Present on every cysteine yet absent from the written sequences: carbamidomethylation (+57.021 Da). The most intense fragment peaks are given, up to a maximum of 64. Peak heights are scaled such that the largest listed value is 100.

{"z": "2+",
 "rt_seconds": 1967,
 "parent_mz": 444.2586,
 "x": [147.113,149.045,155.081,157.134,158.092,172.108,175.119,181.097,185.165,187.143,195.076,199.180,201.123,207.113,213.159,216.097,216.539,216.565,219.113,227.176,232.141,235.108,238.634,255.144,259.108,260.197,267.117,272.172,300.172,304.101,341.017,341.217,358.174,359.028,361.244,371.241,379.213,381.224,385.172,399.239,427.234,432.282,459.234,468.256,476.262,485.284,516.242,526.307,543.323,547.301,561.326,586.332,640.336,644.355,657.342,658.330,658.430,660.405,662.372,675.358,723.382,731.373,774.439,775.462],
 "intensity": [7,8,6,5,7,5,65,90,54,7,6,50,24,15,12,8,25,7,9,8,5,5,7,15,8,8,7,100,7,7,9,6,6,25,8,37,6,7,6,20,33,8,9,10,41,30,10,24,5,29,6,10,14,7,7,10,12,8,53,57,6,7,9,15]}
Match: LVQAPGFR
Est. probability: 99%
Alternatives: none found
Mods: none | Molecular formula: C41H66N12O10 | Calculated mass: 886.5025 Da | Mass error: +0.2 ppm | Intensity explained: 27% | Residues whose order the peaks leave open: G6-F7
Fragment annotation: 158.092 = y1-NH3 | 175.119 = y1 | 185.165 = a2 | 213.159 = b2 | 238.634 = y4++ | 341.217 = b3 | 379.213 = y3 | 459.234 = y4-NH3 | 476.262 = y4 | 547.301 = y5 | 658.330 = y6-NH3 | 675.358 = y6 | 774.439 = y7

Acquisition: Species sampled: Bos taurus. Experimental condition: material: anterior pituitary; treatment: high plane of nutrition; time: 21 weeks of age. Cleavage enzyme: trypsin. Precursors were fragmented using HCD; instrument: Q Exactive HF.